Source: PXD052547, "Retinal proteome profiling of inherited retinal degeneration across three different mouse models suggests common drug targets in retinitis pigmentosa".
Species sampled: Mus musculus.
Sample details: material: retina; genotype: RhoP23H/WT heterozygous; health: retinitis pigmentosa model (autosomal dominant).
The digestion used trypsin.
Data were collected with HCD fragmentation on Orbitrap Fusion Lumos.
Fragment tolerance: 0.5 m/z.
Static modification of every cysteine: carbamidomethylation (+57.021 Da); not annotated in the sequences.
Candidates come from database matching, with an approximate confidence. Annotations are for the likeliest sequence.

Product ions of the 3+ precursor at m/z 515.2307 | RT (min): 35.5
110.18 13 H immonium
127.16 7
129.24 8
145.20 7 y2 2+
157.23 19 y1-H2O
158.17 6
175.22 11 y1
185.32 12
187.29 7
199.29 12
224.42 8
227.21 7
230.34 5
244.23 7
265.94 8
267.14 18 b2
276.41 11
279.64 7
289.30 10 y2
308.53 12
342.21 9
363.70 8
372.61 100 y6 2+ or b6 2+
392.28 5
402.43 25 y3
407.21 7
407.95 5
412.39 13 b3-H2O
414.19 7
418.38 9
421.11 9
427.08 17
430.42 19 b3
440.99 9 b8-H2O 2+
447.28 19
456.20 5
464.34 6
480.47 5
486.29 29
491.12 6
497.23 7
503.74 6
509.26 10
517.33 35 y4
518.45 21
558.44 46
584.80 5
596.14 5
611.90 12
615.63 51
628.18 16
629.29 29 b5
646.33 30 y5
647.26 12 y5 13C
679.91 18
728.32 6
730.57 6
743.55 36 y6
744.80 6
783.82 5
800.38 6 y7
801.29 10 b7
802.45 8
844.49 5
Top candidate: HEYQAN[Deamidated]GPEDLNR (very likely, 90%)
Calculated monoisotopic mass: 1542.6699 Da; Error: +0.2 ppm; Protein match: Destrin (Dstn, Q9R0P5); Residues whose order the peaks leave open: H1-E2, Q4-A5